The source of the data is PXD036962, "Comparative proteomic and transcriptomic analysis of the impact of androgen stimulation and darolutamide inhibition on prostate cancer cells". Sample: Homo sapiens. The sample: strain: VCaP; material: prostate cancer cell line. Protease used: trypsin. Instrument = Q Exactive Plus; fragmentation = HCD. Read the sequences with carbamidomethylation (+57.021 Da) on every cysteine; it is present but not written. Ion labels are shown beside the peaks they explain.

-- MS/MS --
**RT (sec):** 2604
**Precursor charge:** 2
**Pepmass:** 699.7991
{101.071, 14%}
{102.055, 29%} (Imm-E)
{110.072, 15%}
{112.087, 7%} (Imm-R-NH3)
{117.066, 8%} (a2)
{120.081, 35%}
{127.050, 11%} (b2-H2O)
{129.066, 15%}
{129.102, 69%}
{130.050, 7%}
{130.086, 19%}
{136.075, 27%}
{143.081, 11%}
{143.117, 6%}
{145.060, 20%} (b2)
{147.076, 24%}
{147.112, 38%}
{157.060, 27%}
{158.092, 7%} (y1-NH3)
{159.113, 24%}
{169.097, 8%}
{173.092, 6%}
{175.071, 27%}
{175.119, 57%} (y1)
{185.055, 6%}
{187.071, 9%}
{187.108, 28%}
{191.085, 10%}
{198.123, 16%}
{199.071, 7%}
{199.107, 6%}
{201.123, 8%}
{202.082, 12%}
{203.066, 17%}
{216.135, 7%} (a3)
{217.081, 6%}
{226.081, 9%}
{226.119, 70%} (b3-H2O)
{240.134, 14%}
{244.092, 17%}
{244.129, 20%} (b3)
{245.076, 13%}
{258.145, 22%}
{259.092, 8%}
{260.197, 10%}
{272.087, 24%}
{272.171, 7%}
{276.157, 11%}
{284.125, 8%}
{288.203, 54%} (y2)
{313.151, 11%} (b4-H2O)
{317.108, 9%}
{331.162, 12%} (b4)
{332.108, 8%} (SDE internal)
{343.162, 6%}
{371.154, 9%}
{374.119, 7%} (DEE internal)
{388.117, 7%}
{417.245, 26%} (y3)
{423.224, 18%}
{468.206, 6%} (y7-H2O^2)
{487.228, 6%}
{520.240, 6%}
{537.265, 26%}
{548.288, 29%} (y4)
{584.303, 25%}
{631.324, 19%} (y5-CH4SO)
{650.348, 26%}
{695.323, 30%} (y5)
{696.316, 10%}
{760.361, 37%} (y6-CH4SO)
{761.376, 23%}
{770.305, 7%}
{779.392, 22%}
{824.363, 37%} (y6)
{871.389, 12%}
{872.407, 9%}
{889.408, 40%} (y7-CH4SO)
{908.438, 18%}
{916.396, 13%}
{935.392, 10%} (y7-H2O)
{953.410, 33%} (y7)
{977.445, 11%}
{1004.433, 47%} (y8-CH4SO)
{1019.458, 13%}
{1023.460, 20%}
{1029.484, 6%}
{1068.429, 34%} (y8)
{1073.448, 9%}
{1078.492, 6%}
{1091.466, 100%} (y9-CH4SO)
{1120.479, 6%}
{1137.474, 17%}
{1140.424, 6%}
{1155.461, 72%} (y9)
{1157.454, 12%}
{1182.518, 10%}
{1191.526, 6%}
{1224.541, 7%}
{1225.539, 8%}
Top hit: GSVSDEEM[+15.9949]MELR
Conf.: 0.95
Other candidates: GSVSDEEMM[+15.9949]ELR, 0.05
These differ only in where the modification sits.
Chemical formula: C54H91N15O24S2 | Mass error: +2.4 ppm | Cleavages seen: 10 of 11 | Species: Homo sapiens | Measured neutral mass: 1397.584 Da | Residues the ladder does not order: G1-S2